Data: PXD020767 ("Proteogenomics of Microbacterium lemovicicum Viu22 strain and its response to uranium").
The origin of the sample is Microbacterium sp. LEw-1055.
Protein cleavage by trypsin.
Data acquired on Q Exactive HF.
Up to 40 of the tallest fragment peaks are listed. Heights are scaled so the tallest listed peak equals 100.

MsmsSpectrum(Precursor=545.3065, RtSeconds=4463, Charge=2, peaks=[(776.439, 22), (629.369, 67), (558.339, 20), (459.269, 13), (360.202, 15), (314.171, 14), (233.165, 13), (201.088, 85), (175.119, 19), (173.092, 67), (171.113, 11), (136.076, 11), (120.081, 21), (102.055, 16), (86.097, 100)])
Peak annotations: 86.10 imm(L/I) | 201.09 b2 | 629.37 y6 | 173.09 a2 | 776.44 y7 | 120.08 imm(F) | 558.34 y5 | 175.12 y1 | 102.06 imm(E) | 360.20 y3 | 314.17 b3 | 459.27 y4 | 171.11 internal-AV
Top hit: AELFAVVANR (very strong)
Mods: none | Elemental formula: C49H80N14O14 | Monoisotopic mass: 1088.5978 Da | Precursor error: +0.6 ppm | Explained intensity: 95% | Bonds covered: 7 of 9 | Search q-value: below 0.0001 | Measured neutral mass: 1088.598 Da | Order taken from the database: A1-E2, A8-N9